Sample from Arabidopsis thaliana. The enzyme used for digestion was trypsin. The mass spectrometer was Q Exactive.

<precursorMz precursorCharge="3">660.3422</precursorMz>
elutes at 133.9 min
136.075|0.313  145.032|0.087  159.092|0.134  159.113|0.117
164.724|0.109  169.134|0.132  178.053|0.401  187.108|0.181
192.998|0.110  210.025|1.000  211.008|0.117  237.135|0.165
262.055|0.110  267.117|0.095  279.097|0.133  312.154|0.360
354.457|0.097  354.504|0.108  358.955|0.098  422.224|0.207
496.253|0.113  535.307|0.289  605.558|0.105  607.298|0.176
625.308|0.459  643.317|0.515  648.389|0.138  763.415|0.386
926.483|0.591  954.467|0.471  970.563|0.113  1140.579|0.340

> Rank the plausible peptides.
VHGFTTPVDVYDLLSSTK - 0.99

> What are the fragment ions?
y4 at 422.22 | y5 at 535.31 | y6 at 648.39 | y7 at 763.42 | y8 at 926.48 | y10 at 1140.58 | b2 at 237.14 | b6 at 643.32 | b9 at 954.47 | y3-H2O²⁺ at 159.09 | b6-H2O at 625.31 | internal-YD at 279.10 | internal-PVD at 312.15 | imm. Y at 136.08